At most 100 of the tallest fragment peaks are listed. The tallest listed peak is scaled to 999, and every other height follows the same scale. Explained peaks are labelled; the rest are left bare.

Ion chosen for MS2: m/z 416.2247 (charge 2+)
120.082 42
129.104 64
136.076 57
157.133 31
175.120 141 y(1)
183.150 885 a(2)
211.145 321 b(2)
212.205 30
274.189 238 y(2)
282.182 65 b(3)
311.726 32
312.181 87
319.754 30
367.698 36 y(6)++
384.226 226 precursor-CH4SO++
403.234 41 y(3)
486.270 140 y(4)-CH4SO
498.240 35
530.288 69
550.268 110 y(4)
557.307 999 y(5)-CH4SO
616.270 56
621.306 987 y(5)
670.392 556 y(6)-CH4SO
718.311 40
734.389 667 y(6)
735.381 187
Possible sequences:
  PLAM(+15.99)EVR - secure, 99%
Elemental formula: C35H62N10O11S | Calculated monoisotopic mass: 830.4320 Da | Intensity explained: 88% | Cleavages seen: 6 of 6 | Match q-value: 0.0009 | Species: Acididesulfobacillus acetoxydans | Precursor neutral mass: 830.435 Da | Peptide ends: one end was not made by the enzyme | Residues whose order the peaks leave open: none

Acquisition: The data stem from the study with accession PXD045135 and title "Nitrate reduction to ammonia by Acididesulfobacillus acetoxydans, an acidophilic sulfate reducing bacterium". The sample analysed here came from Acididesulfobacillus acetoxydans. Sample details: strain: DSM 29876; material: cells; medium: anoxic basal medium with glycerol and yeast extract; time: mid-exponential phase; treatment: sulfate as electron acceptor (20 mM sulfate). Proteins were subjected to digestion with trypsin. Run on Orbitrap Exploris 480, fragmented with HCD.